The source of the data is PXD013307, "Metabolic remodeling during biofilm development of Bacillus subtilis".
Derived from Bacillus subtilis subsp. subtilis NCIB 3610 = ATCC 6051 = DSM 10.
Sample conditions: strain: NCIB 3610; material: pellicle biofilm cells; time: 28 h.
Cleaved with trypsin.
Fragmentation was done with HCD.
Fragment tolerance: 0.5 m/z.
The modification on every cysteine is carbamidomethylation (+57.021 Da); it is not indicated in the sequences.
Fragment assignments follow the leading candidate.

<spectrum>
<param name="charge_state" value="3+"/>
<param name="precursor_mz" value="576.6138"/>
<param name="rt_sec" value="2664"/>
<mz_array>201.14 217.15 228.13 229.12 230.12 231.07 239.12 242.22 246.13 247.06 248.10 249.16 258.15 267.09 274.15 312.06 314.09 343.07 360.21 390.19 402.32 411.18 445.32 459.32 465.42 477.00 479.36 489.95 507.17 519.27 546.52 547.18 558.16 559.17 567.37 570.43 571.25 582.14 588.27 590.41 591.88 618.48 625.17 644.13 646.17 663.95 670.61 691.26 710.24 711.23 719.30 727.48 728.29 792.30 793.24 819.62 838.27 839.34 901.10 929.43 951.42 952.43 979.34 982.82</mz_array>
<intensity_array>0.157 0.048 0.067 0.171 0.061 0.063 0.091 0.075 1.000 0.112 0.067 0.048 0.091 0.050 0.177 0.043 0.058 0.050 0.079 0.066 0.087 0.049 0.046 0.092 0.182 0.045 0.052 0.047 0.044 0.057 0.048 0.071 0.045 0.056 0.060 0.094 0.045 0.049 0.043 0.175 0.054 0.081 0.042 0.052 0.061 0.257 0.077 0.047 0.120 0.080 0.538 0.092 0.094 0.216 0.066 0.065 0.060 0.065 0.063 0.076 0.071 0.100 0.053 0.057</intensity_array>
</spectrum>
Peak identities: 246.13 (y2), 360.21 (y3), 459.32 (y4), 588.27 (y5), 792.30 (y7), 929.43 (y8), 465.42 (y8++), 590.41 (y10++), 663.95 (y11++), 728.29 (y12++), 274.15 (b2), 228.13 (y2-H2O), 229.12 (y2-NH3), 719.30 (y12-H2O++ or y12-NH3++), 793.24 (y7 M+1)
Possible sequences:
- CIQFSYHGFEVNVK | 99%
Modifications: only the fixed ones | Chemical formula: C79H114N20O22S | Calculated mass: 1726.8137 Da | Backbone bonds with an ion: 9 of 13 | Measured neutral mass: 1726.820 Da | Stretches of unproven order: C1-I2, S5-Y6, G8-F9, V13-K14